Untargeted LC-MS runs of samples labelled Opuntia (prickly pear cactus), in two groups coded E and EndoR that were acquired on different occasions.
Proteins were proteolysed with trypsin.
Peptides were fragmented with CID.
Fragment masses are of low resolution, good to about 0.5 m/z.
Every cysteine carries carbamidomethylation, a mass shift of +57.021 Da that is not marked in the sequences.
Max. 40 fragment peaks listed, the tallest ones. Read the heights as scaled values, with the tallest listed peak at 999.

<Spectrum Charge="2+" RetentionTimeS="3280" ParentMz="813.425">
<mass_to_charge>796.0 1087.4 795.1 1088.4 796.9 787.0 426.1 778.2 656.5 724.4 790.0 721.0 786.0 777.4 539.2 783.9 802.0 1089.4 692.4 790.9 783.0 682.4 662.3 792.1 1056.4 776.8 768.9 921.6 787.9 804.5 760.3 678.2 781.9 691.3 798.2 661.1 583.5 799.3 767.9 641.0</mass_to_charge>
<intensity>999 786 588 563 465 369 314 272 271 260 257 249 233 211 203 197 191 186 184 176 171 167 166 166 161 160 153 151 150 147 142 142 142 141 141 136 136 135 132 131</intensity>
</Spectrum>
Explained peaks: 426.1 b3 | 539.2 b4 | 661.1 y6 | 682.4 y12^2 | 804.5 parent-H2O^2 | 1087.4 y10 | 1088.4 y10+i
What it could be:
1) VYYLPLSEEQVSAK: high, 90%
Mods: none | Molecular formula: C75H116N16O24 | Theoretical neutral mass: 1624.8348 Da | Intensity explained: 23% | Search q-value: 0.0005 | Measured neutral mass: 1624.835 Da | Residues the ladder does not order: V1-Y2, P5-E8, E9-K14